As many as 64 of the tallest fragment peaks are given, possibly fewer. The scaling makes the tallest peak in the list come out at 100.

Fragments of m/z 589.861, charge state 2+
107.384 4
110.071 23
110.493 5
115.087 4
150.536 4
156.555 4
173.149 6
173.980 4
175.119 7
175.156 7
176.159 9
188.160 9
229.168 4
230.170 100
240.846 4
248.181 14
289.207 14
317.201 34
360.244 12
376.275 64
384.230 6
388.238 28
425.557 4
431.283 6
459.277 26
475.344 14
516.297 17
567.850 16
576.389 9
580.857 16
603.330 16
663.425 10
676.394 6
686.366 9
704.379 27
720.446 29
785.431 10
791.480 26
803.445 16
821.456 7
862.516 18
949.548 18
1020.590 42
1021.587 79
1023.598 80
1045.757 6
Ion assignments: y(1) (376.28), y(2) (475.34), y(3) (576.39), y(4) (663.43), y(5) (720.45), y(6) (791.48), y(7) (862.52), b(1) (317.20), b(2) (388.24), b(3) (459.28), b(4) (516.30), b(5) (603.33), b(6) (704.38), b(7) (803.45), b(6)-H2O (686.37), b(7)-H2O (785.43), a(1) (289.21), a(2) (360.24), a(3) (431.28), precursor-H2O++ (580.86), whole tag (230.17)
Proposed sequence: (+229.16)-SAAGSTVK(+229.16)
Posterior probability: 99%
Monoisotopic mass: 1177.7072 Da
Cleavages seen: 7 of 7
Protein match: Microtubule-associated protein (MAP4, A0A8V1A3F3)
Position in protein: 777-784
Organism: Gallus gallus
Residues the ladder does not order: none

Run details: The origin of the sample is Gallus gallus. The sample: strain: specific-pathogen-free chicken; material: bursa of Fabricius; fraction: 5. The proteins had been digested by trypsin. Mass spectrometer: Q Exactive Plus. Fragmentation method: HCD.